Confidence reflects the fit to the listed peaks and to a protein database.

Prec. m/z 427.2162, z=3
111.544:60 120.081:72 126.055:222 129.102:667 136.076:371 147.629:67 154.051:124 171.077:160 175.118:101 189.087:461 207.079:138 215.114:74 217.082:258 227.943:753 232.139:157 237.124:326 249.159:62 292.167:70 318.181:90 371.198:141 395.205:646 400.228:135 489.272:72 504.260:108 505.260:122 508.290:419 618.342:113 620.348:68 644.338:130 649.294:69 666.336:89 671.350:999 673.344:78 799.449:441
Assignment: SETYKYLYGR
Reliability: 0.99
Theoretical neutral mass: 1278.6245 Da; Mass error: +1.8 ppm; Backbone bonds with an ion: 7 of 9; Stretches of unproven order: S1-E2, T3-Y4
What each peak is: 175.118: y1 | 232.139: y2 | 395.205: y3 | 508.290: y4 | 671.350: y5 | 799.449: y6 | 400.228: y6^2 | 217.082: b2 | 215.114: y2-17 | 189.087: a2 | 292.167: int YK | 136.076: imm Y

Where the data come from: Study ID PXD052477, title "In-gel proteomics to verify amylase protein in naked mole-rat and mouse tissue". Species in the dataset: Mus musculus and Heterocephalus glaber. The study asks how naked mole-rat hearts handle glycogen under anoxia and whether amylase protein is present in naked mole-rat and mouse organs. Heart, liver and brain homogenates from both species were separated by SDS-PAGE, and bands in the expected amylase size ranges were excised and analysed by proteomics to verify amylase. Sample details: extract: in-gel tryptic digest. Cleavage enzyme: trypsin. Data were collected with HCD fragmentation on Orbitrap Exploris 480.